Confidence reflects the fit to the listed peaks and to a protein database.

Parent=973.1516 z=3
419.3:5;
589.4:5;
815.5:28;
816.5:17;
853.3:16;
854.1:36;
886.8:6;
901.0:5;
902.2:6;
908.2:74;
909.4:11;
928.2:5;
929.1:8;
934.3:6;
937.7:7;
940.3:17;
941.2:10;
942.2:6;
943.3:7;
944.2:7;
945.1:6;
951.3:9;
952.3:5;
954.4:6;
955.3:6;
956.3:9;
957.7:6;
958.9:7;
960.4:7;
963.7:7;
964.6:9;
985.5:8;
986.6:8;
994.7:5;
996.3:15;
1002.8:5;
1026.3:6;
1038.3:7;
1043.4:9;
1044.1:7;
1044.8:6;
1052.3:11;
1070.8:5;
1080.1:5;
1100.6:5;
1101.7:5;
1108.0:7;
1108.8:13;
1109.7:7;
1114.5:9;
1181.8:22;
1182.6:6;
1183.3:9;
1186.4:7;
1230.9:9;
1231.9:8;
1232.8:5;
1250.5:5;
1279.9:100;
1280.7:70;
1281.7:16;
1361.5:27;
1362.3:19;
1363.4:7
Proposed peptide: VPYPVFESNPEFLYVEGLPEGIPFR and a sodium ion in place of a proton (+21.982 Da), position not fixed by the fragments
P(correct): 0.90
Neutral mass: 2916.433 Da
Ion assignments: 1279.9 is y22++ | 854.1 is b7 | 815.5 is y7 | 1361.5 is y23++ | 1181.8 is y20++ | 816.5 is y7 isotope | 853.3 is b14++ | 1052.3 is b18++ | 1230.9 is y21++ | 1114.5 is y10 | 986.6 is b17-H2O++ | 985.5 is y9 | 1108.0 is y19++ | 1100.6 is b19++ | 589.4 is y5 | 419.3 is y3

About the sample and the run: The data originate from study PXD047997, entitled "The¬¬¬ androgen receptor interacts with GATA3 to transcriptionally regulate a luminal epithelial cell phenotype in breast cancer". Species of origin: Homo sapiens. The protease here was trypsin. Instrument used: LTQ Orbitrap Velos. Fragmentation used: CID. Fragment tolerance: 0.5 m/z.